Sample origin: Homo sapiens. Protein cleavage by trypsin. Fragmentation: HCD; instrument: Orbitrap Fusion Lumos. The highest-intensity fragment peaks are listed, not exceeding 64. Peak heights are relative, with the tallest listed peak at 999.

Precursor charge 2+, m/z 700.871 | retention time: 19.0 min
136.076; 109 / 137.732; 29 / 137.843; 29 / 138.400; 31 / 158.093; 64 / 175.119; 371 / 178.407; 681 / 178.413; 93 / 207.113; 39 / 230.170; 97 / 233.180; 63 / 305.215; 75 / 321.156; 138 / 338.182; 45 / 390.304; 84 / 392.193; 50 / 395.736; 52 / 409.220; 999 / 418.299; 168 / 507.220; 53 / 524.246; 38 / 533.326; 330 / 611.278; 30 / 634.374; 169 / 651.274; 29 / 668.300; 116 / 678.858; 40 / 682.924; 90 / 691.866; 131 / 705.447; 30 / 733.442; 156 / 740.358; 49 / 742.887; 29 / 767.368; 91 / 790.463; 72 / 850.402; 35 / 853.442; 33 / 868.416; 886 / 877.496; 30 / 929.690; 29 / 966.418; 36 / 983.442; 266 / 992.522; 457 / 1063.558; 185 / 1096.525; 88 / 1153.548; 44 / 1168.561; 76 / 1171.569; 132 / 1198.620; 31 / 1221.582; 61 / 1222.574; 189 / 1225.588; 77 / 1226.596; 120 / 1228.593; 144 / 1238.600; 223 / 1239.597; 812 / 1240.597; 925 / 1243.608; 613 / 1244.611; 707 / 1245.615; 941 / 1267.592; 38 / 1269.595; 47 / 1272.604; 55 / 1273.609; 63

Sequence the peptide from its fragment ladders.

Precursor record: m/z 700.871 | charge 2+ | neutral mass 1399.727 Da.

y ladder, read from the C-terminal end, beginning with water plus a proton (19.018):
y1 175.119: +156.101 = R
y2 338.182: +163.063 = Y
y3 409.220: +71.038 = A
y4 524.246: +115.026 = D
y5 611.278: +87.032 = S
y6 668.300: +57.022 = G
y7 767.368: +99.068 = V
y8 868.416: +101.048 = T
y9 983.442: +115.026 = D
Gap between the last y ion and the whole peptide (MH+): 417.29 = L/I with the terminal +304.21

b ions in order from the N-terminus, measured from a proton (1.007):
b1 418.299: +417.292 = L/I with the terminal +304.21
b2 533.326: +115.027 = D
b3 634.374: +101.048 = T
b4 733.442: +99.068 = V
b5 790.463: +57.021 = G
b6 877.496: +87.033 = S
b7 992.522: +115.026 = D
b8 1063.558: +71.036 = A
Gap from the last b ion to MH+ - H2O: 319.17 = possibly R + Y (order not shown)

The spectrum matches (tmtpro)-LDTVGSDAYR, whose calculated mass is 1399.727 Da. Caveat: nothing in these steps tells L from I.

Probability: 99%
Labelled peaks:
y3+	409.220
y8+	868.416
b7+	992.522
y1+	175.119
b2+	533.326
y9+	983.442
b8+	1063.558
b3+	634.374
b1+	418.299
b4+	733.442
y2-NH3+	321.156
parent-H2O++	691.866
y6+	668.300
Imm-Y	136.076
y7+	767.368
a1+	390.304
cleaved tag	305.215
b5+	790.463
y1-NH3+	158.093
y4-NH3+	507.220
y3-NH3+	392.193
y2+	338.182
y4+	524.246
y9-NH3+	966.418
y8-H2O+	850.402
b6+	877.496
a4+	705.447
y5+	611.278
y6-NH3+	651.274